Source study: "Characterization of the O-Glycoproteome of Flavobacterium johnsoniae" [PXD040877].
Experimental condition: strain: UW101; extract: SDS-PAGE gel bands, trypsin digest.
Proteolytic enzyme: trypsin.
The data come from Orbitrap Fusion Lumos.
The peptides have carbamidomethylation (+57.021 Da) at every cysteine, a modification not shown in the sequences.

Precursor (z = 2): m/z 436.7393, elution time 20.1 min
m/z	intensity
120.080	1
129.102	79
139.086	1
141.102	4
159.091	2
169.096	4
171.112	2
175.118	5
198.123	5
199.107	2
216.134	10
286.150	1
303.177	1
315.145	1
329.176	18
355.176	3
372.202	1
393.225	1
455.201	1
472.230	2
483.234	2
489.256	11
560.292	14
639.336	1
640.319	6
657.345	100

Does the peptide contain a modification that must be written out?
No.

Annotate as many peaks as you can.
175.118: y(1) +R
303.177: y(2) +Q
489.256: y(3) +W
560.292: y(4) +A
657.345: y(5) +P
329.176: y(5) 2+
393.225: y(6) 2+ +K
216.134: b(2) +SK
286.150: y(2)-NH3
472.230: y(3)-NH3
640.319: y(5)-NH3
198.123: b(2)-H2O
199.107: b(2)-NH3
141.102: internal PA-CO
169.096: internal PA
315.145: internal WQ
355.176: internal PAW
483.234: internal PAWQ
159.091: W immonium

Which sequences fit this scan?
SKPAWQR
Probability: 99%
Competing matches: none close

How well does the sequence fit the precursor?
The calculated m/z comes out at 436.7405, for an error of -2.7 ppm.

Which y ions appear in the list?
y1, y2, y3, y4, y5 and y6.

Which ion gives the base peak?
m/z: 657.345 | Ion: y(5) | Description: the last 5 residues (PAWQR), charge 1+